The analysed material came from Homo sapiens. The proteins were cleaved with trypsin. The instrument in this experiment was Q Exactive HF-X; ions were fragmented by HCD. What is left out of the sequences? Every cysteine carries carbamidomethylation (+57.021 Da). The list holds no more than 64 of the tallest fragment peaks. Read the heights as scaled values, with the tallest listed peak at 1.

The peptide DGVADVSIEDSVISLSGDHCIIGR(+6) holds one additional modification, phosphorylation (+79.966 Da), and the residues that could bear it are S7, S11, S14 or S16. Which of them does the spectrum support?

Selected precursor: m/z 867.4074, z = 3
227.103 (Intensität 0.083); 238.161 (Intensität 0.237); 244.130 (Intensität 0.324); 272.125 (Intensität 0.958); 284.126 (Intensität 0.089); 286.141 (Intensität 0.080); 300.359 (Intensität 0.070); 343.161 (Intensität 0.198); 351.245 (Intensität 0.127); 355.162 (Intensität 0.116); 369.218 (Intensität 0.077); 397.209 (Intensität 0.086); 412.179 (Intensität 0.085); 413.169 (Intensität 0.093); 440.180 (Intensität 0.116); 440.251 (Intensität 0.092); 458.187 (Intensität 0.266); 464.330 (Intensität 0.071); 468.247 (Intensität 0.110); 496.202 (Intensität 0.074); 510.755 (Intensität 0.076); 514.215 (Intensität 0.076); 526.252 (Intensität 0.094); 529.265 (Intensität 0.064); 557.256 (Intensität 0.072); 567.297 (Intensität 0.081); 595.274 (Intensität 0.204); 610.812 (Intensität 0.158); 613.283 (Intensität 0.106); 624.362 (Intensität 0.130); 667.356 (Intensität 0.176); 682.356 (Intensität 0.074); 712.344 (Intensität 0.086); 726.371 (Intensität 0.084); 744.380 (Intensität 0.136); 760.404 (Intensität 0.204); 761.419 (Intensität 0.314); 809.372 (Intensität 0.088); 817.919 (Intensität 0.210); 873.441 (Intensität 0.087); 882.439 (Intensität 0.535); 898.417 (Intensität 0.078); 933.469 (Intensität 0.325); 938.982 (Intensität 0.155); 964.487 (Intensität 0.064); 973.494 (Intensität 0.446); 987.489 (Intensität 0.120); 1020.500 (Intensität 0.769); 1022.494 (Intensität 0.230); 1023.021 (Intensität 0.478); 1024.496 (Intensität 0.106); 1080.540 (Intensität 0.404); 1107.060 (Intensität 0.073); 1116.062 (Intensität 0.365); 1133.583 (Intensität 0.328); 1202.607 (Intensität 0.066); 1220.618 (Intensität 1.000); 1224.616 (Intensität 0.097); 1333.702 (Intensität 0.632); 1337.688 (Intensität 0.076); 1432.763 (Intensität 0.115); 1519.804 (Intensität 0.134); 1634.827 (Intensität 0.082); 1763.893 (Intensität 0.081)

y14++ at 760.404, y15++ at 817.919 and y16++ at 882.439 can be matched with the modification on S7, but not with it on S11. S7 fits y16++ at 882.439, y11 at 1220.618 and y12 at 1333.702; the alternative, S14, fails to. Ion evidence (y9 at 1020.500, y11 at 1220.618 and y12 at 1333.702) fits S7, not S16. With the modification at S7, the peptide reads DGVADVS(ph)IEDSVISLSGDHCIIGR(+6).

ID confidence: high, 99%
Ions assigned: 238.16 y2, 351.25 y3, 464.33 y4, 624.36 y5, 761.42 y6, 933.47 y8, 1020.50 y9, 510.76 y9++, 1133.58 y10, 567.30 y10++, 1220.62 y11, 610.81 y11++, 1333.70 y12, 667.36 y12++, 1432.76 y13, 1519.80 y14, 760.40 y14++, 1634.83 y15, 817.92 y15++, 882.44 y16++, 938.98 y17++, 272.13 b3, 343.16 b4, 458.19 b5, 557.26 b6, 1202.61 y11-H2O, 873.44 y16-H2O++, 973.49 y18-H3PO4++, 1023.02 y19-H3PO4++, 1080.54 y20-H3PO4++, 1116.06 y21-H3PO4++, 440.18 b5-H2O, 244.13 a3, 529.27 a6, 286.14 int(VAD)